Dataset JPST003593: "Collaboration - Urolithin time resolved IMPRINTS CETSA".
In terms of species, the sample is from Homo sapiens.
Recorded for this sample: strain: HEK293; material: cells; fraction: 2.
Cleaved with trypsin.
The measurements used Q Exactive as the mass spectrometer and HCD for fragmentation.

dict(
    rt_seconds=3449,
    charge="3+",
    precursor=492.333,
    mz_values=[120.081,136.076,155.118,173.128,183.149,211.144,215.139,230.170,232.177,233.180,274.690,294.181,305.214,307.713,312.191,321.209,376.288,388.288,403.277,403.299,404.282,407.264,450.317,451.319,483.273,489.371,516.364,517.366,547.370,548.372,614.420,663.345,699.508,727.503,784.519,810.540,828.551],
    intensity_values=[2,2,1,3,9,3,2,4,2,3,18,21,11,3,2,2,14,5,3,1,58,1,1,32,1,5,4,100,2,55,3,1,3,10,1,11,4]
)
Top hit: [TMTpro]-VLPITVPK[TMTpro] 99%
PTMs: a TMTpro tag on the N-terminus and a TMTpro tag on K8
Calculated mass: 1473.9780 Da
Share of listed intensity explained: 89%
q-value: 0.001
From protein: Targeting protein for Xklp2 (TPX2, Q9ULW0)
Protein positions: 478-485
Precursor neutral mass: 1473.977 Da
Peak assignments: internal LP-CO (183.149), internal LP (211.144), internal IT (215.139), y2++ (274.690), internal PIT-H2O (294.181), whole tag (305.214), internal PIT (312.191), a1 (376.288), b1 (404.282), y1 (451.319), a2 (489.371), b2 (517.366), y2 (548.372), b3 (614.420), a4 (699.508), b4 (727.503), b5-H2O (810.540), b5 (828.551)